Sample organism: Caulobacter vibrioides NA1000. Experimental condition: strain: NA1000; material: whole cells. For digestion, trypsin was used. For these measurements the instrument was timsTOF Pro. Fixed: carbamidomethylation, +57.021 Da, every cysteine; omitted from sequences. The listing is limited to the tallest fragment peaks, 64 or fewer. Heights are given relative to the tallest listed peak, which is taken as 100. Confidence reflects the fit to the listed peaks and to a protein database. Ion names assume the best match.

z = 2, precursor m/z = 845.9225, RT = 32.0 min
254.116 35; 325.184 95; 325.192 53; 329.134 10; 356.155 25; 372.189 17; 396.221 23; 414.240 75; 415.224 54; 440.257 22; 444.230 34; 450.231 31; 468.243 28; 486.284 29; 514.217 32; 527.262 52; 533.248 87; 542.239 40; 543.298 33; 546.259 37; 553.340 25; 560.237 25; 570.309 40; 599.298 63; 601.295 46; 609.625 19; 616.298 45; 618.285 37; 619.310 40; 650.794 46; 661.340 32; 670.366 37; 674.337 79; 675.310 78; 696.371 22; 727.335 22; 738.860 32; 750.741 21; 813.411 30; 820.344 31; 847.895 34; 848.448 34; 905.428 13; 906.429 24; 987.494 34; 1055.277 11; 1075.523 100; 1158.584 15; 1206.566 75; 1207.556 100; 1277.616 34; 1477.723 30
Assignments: 533.248 [y5]; 905.428 [y9]; 1075.523 [y11 +GI]; 1206.566 [y12 +M]; 1277.616 [y13 +A]; 738.860 [y15++ +QA]; 414.240 [b4]; 1158.584 [b12]; 325.184 [b3-H2O]; 396.221 [b4-H2O]; 468.243 [b5-NH3]; 372.189 [int. TQAA]; 415.224 [int. IAQ(deam)T]
Possible peptides: {"LTQAAMGIAQ(deam)TAGEEAK": "fair"}